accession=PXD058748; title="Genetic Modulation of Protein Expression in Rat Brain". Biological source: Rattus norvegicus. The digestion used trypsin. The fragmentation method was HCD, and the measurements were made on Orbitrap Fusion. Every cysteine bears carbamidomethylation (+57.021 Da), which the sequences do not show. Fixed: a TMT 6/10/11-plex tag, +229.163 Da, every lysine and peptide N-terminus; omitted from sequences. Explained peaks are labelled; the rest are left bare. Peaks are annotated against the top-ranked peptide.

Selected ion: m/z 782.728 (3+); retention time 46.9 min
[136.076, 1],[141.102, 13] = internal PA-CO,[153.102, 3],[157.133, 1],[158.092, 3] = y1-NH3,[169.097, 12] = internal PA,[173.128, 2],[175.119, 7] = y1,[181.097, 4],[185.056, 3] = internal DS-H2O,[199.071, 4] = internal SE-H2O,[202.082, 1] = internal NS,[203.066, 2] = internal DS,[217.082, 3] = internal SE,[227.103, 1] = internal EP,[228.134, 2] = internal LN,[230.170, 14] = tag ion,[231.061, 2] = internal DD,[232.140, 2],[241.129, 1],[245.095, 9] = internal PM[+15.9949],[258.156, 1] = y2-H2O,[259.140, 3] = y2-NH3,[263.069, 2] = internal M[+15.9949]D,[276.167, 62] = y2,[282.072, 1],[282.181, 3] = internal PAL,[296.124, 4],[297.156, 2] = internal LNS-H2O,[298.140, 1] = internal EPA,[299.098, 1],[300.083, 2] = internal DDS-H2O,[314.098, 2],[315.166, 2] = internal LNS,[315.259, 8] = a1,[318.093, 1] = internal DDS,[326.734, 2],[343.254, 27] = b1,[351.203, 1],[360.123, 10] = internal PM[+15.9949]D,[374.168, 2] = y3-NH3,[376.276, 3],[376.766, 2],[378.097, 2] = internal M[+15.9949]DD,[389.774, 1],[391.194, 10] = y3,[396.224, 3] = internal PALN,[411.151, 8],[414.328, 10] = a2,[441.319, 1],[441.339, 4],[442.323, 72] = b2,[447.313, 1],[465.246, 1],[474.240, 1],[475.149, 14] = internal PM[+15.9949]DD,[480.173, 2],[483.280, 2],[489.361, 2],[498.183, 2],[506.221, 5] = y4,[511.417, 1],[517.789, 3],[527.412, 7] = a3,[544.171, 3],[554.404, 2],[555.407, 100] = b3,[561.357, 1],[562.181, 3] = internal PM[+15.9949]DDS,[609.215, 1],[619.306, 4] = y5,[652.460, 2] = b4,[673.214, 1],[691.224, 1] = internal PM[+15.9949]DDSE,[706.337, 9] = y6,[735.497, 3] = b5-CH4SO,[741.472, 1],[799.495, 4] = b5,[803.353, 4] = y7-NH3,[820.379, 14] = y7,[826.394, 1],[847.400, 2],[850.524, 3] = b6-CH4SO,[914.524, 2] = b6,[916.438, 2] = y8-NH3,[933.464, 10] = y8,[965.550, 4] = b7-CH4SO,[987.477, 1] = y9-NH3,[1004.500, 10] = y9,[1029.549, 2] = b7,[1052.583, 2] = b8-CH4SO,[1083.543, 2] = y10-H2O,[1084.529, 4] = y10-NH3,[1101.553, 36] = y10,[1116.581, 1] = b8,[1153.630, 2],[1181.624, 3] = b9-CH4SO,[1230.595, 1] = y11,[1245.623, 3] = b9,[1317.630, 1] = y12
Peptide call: LVLPM[+15.9949]DDSEPALNSLDDTR (confident)
Modifications: oxidation on M5
Formula: C96[13C]4H165N24[15N]O37S
Calculated mass: 2345.1623 Da
Backbone bonds with an ion: 18 of 18
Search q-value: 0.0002
Precursor neutral mass: 2345.162 Da
Residues whose order the peaks leave open: none